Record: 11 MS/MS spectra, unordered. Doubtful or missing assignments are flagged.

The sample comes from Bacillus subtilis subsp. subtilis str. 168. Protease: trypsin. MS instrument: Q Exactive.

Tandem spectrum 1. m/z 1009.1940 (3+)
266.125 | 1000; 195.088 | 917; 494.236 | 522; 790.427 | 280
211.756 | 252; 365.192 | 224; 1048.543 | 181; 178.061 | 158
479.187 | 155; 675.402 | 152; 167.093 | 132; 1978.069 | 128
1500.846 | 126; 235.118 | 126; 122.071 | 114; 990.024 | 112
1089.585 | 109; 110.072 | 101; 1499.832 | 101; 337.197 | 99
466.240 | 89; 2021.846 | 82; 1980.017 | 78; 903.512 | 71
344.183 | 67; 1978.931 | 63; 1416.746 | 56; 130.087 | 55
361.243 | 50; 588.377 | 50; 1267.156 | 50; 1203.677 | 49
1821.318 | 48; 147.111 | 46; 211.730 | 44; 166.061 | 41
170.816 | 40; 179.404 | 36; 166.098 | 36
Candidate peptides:
1) GHAVEPSASLVPHEDPSLLWIN[+0.9840]SGVATLK (probable, 90%)
Modifications: deamidation on N22; Matched intensity: 76%; Organism: Bacillus subtilis
Matched peaks:
* 147.111 = y1
* 361.243 = y3
* 588.377 = y6
* 675.402 = y7
* 790.427 = y8
* 903.512 = y9
* 1089.585 = y10
* 1499.832 = y14
* 195.088 = b2
* 266.125 = b3
* 365.192 = b4
* 494.236 = b5
* 1048.543 = b11
* 130.087 = y1-NH3
* 466.240 = b10-H2O^2
* 167.093 = a2
* 337.197 = a4
* 235.118 = int PH
* 479.187 = int PHED
* 110.072 = imm. H
* 1500.846 = y14 13C

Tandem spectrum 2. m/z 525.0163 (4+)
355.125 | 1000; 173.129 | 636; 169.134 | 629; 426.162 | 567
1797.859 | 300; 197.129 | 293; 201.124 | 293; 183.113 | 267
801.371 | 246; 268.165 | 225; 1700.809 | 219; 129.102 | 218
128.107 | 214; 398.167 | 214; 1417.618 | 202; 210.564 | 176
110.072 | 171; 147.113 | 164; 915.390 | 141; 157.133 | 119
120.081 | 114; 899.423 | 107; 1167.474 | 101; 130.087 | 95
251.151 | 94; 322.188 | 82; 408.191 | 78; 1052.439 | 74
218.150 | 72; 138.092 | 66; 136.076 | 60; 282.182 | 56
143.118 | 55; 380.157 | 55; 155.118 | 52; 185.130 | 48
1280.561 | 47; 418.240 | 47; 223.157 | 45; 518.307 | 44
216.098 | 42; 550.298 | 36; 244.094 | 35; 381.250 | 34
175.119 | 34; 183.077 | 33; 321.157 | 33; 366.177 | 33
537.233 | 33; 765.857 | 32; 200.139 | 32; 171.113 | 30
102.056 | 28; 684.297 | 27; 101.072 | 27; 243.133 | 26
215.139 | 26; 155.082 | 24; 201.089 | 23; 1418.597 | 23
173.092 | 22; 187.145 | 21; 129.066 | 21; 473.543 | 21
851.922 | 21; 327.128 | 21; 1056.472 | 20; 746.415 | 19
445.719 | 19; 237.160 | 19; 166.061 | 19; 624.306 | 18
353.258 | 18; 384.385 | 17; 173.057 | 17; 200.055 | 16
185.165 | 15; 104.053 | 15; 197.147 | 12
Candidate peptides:
1) VTVPVAIHLDHGSSFESCAK (probable, 90%)
Organism: Bacillus subtilis
Matched peaks:
* 147.113 = y1
* 218.150 = y2
* 321.157 = y3
* 408.191 = y4
* 537.233 = y5
* 684.297 = y6
* 915.390 = y9
* 1052.439 = y10
* 1167.474 = y11
* 1280.561 = y12
* 1417.618 = y13
* 765.857 = y14^2
* 801.371 = y15^2
* 1700.809 = y16
* 1797.859 = y17
* 899.423 = y17^2
* 201.124 = b2
* 129.102 = y1-H2O
* 130.087 = y1-NH3
* 200.139 = y2-H2O
* 183.113 = b2-H2O
* 282.182 = b3-H2O
* 173.129 = a2
* 143.118 = int VA-CO
* 157.133 = int AI-CO
* 169.134 = int VP-CO
* 171.113 = int VA
* 185.130 = int AI
* 197.129 = int VP
* 223.157 = int IH-CO
* 251.151 = int IH
* 268.165 = int PVA
* 322.188 = int AIH
* 366.177 = int HLD
* 381.250 = int PVAI
* 518.307 = int PVAIH
* 102.056 = imm. E
* 110.072 = imm. H
* 120.081 = imm. F

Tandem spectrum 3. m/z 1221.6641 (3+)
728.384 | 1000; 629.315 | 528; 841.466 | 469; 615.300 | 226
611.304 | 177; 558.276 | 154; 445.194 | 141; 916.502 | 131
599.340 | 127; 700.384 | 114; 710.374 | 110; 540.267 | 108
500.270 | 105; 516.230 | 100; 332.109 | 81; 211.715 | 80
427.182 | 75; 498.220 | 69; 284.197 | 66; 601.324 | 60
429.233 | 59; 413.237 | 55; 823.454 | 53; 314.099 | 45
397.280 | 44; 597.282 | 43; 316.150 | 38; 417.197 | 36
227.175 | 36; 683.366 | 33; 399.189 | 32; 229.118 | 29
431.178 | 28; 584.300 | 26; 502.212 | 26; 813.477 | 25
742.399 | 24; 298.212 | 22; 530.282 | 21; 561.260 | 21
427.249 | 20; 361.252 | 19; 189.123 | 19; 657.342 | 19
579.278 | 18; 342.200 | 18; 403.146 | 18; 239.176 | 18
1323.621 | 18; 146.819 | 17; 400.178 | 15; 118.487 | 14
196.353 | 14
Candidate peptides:
1) LLGLQPPYEGAEHLIDM[+15.9949]GVFGGIIIGLLAAYLYK selected as M+2 (unlikely, 35%)
Matched peaks:
* 227.175 = b2
* 284.197 = b3
* 397.280 = b4
* 298.212 = int LLA
* 342.200 = int LID

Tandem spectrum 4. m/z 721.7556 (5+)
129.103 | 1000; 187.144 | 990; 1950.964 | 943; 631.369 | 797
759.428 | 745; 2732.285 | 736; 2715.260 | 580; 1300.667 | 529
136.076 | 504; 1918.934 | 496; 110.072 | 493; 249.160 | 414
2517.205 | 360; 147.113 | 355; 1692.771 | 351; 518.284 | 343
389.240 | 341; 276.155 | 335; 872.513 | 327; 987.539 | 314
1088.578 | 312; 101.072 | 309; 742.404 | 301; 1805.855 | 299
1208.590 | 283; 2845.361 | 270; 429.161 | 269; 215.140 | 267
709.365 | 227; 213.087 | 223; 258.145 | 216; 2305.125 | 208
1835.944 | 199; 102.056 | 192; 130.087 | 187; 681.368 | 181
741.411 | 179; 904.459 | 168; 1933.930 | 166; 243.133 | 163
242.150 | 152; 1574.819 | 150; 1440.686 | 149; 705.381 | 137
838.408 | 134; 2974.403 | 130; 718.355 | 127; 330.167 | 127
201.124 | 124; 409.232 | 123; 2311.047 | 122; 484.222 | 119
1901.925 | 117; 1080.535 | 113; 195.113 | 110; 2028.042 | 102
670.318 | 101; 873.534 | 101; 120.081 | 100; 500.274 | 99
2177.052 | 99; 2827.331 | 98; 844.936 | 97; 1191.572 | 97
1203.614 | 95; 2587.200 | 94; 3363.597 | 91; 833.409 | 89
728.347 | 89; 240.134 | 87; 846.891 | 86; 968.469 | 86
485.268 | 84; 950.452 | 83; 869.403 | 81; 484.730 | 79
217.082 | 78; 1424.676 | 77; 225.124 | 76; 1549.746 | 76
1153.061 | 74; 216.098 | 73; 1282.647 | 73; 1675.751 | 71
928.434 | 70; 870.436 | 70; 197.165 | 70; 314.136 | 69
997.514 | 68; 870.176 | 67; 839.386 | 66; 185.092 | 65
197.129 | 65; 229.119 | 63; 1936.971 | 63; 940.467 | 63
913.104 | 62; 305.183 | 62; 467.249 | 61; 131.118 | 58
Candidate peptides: not identified

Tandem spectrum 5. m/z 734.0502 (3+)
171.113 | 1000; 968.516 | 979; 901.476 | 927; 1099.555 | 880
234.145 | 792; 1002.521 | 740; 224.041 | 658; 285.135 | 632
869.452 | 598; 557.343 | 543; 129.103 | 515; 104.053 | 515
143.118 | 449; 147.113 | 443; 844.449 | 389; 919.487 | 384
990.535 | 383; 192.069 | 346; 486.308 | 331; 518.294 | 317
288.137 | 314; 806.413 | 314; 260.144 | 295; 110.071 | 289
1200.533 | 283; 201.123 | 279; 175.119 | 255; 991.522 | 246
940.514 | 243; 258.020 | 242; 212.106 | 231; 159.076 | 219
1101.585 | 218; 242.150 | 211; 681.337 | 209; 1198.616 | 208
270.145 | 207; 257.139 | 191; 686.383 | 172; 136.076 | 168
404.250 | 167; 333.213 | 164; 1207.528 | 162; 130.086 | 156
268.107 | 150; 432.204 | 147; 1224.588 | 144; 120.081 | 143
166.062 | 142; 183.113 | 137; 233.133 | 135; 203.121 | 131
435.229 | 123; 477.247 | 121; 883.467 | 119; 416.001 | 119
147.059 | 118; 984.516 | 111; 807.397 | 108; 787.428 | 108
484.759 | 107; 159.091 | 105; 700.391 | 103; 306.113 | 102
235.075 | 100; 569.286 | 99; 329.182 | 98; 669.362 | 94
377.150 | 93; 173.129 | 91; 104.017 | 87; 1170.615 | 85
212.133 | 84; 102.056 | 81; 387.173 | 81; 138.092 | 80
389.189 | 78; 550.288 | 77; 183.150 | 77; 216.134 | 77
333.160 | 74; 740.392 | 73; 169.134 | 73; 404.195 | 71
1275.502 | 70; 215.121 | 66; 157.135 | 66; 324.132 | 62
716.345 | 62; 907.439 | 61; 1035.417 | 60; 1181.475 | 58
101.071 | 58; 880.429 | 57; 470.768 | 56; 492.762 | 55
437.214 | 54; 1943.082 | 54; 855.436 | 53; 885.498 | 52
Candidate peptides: no confident match

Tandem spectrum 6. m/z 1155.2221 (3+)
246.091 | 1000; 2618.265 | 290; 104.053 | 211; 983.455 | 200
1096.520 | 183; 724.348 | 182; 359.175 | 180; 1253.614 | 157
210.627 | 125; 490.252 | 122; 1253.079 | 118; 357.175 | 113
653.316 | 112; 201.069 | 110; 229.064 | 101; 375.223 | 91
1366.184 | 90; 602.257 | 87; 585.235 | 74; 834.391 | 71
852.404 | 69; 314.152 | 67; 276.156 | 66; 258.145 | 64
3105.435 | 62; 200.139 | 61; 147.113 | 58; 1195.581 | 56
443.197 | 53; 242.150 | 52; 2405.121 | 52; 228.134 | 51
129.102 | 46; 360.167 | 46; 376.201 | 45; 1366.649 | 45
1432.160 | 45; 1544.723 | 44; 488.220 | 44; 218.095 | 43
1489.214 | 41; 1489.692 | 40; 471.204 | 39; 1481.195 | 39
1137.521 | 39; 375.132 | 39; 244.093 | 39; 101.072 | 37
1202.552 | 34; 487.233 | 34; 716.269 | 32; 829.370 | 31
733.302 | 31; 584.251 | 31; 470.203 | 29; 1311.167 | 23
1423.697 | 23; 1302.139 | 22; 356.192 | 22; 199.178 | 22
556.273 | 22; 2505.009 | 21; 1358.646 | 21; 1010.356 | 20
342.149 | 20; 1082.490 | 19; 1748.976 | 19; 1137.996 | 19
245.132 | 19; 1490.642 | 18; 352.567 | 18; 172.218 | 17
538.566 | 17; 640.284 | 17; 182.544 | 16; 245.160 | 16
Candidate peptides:
1) MNIQDMILTLQ[-17.0265]KHWSSQGC[+71.0371]VLMQAYDVEK (unlikely, 15%)
2) MNIQDMILTLQKHWSSQ[-17.0265]GC[+71.0371]VLMQAYDVEK (unlikely, 15%)
Too few site-determining ions to place the modification firmly.
Matched peaks for the leading candidate:
* 147.113 = y1
* 276.156 = y2
* 375.223 = y3
* 490.252 = y4
* 653.316 = y5
* 724.348 = y6
* 852.404 = y7
* 983.455 = y8
* 1096.520 = y9
* 1195.581 = y10
* 1202.552 = y20^2
* 1253.079 = y21^2
* 2618.265 = y22
* 1366.184 = y23^2
* 1489.214 = y25^2
* 3105.435 = y26
* 246.091 = b2
* 359.175 = b3
* 487.233 = b4
* 602.257 = b5
* 733.302 = b6
* 129.102 = y1-H2O
* 258.145 = y2-H2O
* 834.391 = y7-H2O
* 1137.521 = y19-NH3^2
* 1544.723 = y26-NH3^2
* 229.064 = b2-NH3
* 342.149 = b3-NH3
* 470.203 = b4-NH3
* 584.251 = b5-H2O
* 585.235 = b5-NH3
* 716.269 = b6-NH3
* 829.370 = b7-NH3
* 218.095 = a2
* 200.139 = int NI-CO
* 228.134 = int NI
* 242.150 = int IQ
* 244.093 = int QD
* 245.132 = int MI
* 356.192 = int NIQ
* 357.175 = int IQD
* 375.132 = int QDM
* 488.220 = int IQDM
* 101.072 = imm. Q
* 104.053 = imm. M

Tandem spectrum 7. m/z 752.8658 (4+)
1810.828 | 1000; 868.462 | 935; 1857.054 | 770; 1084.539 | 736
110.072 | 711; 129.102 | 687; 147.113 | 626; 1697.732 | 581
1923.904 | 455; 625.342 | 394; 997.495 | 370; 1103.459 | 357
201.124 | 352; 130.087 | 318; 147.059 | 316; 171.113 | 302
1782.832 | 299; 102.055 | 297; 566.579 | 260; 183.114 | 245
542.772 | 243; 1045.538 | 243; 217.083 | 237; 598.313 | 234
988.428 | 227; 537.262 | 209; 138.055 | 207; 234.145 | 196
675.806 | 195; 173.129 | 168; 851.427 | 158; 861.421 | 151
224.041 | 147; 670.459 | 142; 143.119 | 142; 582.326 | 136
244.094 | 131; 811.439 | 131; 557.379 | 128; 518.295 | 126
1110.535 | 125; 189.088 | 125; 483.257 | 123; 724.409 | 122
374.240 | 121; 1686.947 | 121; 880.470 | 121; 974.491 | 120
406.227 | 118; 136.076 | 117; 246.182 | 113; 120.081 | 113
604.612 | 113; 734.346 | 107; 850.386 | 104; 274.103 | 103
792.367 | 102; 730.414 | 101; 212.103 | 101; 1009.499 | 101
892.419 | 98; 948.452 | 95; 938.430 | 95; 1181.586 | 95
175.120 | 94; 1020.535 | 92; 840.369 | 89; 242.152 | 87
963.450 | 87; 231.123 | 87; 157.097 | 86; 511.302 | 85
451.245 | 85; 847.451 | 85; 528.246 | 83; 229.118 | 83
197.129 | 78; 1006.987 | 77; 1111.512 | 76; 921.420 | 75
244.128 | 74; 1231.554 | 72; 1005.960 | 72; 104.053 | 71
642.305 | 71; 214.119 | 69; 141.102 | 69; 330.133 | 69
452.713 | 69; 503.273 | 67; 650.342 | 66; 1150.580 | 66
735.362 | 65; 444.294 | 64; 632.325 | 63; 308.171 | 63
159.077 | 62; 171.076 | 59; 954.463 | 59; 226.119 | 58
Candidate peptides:
1) RFFFC[+71.0371]TDDKHVDDLLSEGSVNHQVK selected as M+1 (probable, 90%)
Organism: Bacillus subtilis
Matched peaks:
* 147.113 = y1
* 246.182 = y2
* 374.240 = y3
* 511.302 = y4
* 625.342 = y5
* 724.409 = y6
* 811.439 = y7
* 406.227 = y7^2
* 868.462 = y8
* 997.495 = y9
* 1084.539 = y10
* 542.772 = y10^2
* 451.245 = b3
* 598.313 = b4
* 988.428 = b7
* 1103.459 = b8
* 1231.554 = b9
* 734.346 = b11^2
* 528.246 = b12^3
* 1697.732 = b13
* 566.579 = b13^3
* 1810.828 = b14
* 1923.904 = b15
* 1005.960 = b16^2
* 921.420 = b23^3
* 129.102 = y1-H2O
* 130.087 = y1-NH3
* 851.427 = y8-NH3
* 675.806 = b10-H2O^2
* 840.369 = b13-H2O^2
* 1782.832 = a14
* 173.129 = int LS-CO
* 183.114 = int LS-H2O
* 189.088 = int TD-CO
* 201.124 = int LS
* 214.119 = int VN
* 217.083 = int TD
* 229.118 = int DL
* 244.128 = int DK
* 274.103 = int SEG
* 102.055 = imm. E
* 110.072 = imm. H
* 120.081 = imm. F

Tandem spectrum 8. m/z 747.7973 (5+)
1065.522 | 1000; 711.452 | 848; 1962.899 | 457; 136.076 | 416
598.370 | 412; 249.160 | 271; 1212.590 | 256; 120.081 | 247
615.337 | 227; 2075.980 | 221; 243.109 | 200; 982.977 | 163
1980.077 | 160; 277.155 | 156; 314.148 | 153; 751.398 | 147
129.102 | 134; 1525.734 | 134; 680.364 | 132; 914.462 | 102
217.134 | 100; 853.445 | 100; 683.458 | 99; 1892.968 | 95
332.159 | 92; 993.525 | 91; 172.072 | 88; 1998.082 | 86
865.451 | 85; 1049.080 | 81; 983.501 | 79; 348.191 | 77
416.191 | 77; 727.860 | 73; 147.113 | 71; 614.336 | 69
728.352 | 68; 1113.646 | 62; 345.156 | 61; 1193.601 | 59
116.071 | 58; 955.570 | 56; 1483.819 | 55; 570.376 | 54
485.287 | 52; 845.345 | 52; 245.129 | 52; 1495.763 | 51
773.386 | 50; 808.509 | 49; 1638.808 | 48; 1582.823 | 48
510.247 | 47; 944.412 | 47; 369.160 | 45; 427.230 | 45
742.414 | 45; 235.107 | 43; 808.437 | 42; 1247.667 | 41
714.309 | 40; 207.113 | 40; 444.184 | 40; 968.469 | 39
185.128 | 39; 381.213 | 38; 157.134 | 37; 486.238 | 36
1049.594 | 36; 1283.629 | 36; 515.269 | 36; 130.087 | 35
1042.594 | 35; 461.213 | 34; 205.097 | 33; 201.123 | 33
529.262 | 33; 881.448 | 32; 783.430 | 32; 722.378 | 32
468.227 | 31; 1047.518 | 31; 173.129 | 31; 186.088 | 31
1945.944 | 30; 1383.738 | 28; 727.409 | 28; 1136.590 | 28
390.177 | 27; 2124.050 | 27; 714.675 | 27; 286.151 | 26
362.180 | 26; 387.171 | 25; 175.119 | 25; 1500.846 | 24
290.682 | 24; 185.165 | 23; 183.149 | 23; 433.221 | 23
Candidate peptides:
1) RNITILPFSAE[+14.0157]NIKPGMTVIAGNAFPDTHPEIEK (probable, 85%)
Modifications: methylation on E11; Matched intensity: 60%; Organism: Bacillus subtilis
Matched peaks:
* 147.113 = y1
* 615.337 = y5
* 853.445 = y7
* 427.230 = y7^2
* 968.469 = y8
* 1065.522 = y9
* 1212.590 = y10
* 1283.629 = y11
* 727.860 = y13^2
* 1525.734 = y14
* 1638.808 = y15
* 2124.050 = y20
* 751.398 = y21^3
* 485.287 = b4
* 598.370 = b5
* 711.452 = b6
* 808.509 = b7
* 955.570 = b8
* 1042.594 = b9
* 1113.646 = b10
* 1483.819 = b13
* 742.414 = b13^2
* 1998.082 = b18
* 1049.080 = b19^2
* 129.102 = y1-H2O
* 130.087 = y1-NH3
* 1047.518 = y9-H2O
* 290.682 = b5-H2O^2
* 1980.077 = b18-H2O
* 570.376 = a5
* 683.458 = a6
* 157.134 = int IA-CO
* 172.072 = int GN
* 173.129 = int TV-CO
* 185.128 = int IA
* 186.088 = int NA
* 201.123 = int TV
* 207.113 = int FS-CO
* 217.134 = int PF-CO
* 235.107 = int FS
* 243.109 = int AGN
* 245.129 = int PF
* 314.148 = int AGNA
* 332.159 = int PFS
* 387.171 = int PGMT
* 390.177 = int GNAF
* 486.238 = int PGMTV
* 120.081 = imm. F

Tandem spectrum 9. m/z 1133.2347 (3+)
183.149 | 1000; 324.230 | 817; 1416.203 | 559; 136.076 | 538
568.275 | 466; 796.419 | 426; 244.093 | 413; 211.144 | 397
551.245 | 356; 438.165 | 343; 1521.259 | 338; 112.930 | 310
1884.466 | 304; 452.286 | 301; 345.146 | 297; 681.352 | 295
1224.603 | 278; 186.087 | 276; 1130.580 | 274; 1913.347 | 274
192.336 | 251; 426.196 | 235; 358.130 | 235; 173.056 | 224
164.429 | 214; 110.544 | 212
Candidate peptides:
1) GDANPILLIDEDDVTAGHAASVGRVDPIQLYY (possible, 60%)
Matched peaks:
* 345.146 = y2
* 796.419 = y6
* 173.056 = b2
* 244.093 = b3
* 358.130 = b4
* 568.275 = b6
* 681.352 = b7
* 438.165 = b5-NH3
* 551.245 = b6-NH3
* 324.230 = int PIL
* 452.286 = int PIQL
* 136.076 = imm. Y

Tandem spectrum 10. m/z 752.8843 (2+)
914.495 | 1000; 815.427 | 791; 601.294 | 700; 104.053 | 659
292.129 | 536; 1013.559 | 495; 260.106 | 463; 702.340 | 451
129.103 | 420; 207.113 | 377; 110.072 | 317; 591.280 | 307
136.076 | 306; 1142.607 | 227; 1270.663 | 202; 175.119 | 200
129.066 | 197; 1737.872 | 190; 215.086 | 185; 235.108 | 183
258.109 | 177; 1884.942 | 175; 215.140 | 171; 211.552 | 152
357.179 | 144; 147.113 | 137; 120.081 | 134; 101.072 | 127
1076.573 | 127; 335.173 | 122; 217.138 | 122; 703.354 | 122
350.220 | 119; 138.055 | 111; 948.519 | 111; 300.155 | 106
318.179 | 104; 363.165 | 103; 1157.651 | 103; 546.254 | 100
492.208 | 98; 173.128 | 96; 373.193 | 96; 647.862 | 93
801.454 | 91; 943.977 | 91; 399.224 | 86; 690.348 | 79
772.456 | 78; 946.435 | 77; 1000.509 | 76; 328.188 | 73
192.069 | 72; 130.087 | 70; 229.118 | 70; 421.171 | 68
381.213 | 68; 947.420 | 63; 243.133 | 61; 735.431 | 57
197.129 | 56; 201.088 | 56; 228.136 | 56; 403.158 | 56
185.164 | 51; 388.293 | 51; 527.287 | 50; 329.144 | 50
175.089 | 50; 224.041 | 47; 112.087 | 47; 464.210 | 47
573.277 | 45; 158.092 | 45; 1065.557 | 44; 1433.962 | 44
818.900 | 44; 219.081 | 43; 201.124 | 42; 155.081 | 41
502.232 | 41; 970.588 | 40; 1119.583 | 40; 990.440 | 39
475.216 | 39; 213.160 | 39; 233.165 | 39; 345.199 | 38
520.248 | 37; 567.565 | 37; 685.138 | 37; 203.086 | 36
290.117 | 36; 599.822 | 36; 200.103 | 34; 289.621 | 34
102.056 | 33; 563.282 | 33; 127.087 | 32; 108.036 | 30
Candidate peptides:
1) AYGAEVVLTPGEE[+14.0157]R (probable, 85%)
Modifications: methylation on E13; Matched intensity: 57%; Organism: Bacillus subtilis
Matched peaks:
* 175.119 = y1
* 318.179 = y2
* 601.294 = y5
* 702.340 = y6
* 815.427 = y7
* 914.495 = y8
* 1013.559 = y9
* 1142.607 = y10
* 1270.663 = y12
* 235.108 = b2
* 292.129 = b3
* 363.165 = b4
* 492.208 = b5
* 591.280 = b6
* 690.348 = b7
* 158.092 = y1-NH3
* 207.113 = a2
* 335.173 = a4
* 563.282 = a6
* 101.072 = int GA-CO
* 127.087 = int PG-CO
* 129.066 = int GA
* 155.081 = int PG
* 185.164 = int VL-CO
* 197.129 = int LT-H2O
* 201.088 = int AE
* 201.124 = int EV-CO
* 213.160 = int VL
* 215.140 = int LT
* 229.118 = int EV
* 258.109 = int GAE
* 300.155 = int AEV
* 328.188 = int EVV
* 357.179 = int GAEV
* 399.224 = int AEVV
* 421.171 = int YGAE
* 102.056 = imm. E
* 112.087 = imm. R-NH3
* 136.076 = imm. Y

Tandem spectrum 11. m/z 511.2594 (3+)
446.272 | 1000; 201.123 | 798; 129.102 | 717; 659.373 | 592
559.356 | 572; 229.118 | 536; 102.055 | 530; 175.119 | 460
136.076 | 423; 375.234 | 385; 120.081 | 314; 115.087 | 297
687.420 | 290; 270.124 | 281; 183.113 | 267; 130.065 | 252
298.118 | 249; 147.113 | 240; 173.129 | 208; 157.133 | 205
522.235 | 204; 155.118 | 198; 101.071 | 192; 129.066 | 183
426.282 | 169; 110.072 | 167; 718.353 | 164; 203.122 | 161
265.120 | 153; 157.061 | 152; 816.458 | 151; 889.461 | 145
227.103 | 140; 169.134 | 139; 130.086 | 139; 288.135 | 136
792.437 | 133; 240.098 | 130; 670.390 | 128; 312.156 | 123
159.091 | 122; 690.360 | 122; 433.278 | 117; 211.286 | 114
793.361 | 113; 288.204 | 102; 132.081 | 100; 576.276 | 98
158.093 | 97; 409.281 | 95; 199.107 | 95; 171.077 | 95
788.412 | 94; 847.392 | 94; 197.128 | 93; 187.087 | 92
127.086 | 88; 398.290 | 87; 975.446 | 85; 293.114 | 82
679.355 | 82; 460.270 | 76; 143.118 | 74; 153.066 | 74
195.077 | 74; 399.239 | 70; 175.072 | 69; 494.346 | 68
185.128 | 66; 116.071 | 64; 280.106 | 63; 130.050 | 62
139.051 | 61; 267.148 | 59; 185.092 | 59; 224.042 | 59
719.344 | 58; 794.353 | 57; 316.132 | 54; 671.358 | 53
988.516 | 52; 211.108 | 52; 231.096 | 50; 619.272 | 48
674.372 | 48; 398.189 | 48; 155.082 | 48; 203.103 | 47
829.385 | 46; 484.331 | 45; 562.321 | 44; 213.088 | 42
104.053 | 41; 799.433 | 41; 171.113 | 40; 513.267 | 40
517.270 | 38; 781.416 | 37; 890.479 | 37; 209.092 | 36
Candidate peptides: no confident match